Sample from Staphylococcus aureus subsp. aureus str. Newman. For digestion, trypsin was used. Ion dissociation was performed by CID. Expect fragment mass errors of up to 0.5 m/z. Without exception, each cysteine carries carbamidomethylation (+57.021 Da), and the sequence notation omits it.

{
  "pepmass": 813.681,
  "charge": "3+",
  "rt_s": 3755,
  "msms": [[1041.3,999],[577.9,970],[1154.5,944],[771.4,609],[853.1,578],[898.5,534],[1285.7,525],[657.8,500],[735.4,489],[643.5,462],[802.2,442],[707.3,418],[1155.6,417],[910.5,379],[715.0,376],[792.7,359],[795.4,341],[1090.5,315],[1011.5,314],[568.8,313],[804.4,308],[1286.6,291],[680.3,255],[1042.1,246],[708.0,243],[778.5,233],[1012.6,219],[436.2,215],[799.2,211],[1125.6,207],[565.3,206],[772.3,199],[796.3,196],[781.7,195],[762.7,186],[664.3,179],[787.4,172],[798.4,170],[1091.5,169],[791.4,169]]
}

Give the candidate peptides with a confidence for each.
YDKGEAAYLNCPM[Oxidation]TEDEFNR
Probability: 0.99

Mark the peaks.
577.9 = y9^2; 1154.5 = y9; 771.4 = y12^2; 853.1 = y13^2; 898.5 = b8; 1285.7 = b11; 657.8 = y10^2; 735.4 = b7; 643.5 = b11^2; 1155.6 = y9 13C; 910.5 = y7; 715.0 = y11^2; 1011.5 = b9; 1286.6 = b11 13C; 680.3 = y5; 1012.6 = b9 13C; 436.2 = y3 or a4; 1125.6 = b10; 565.3 = y4; 664.3 = b6; 791.4 = y6-18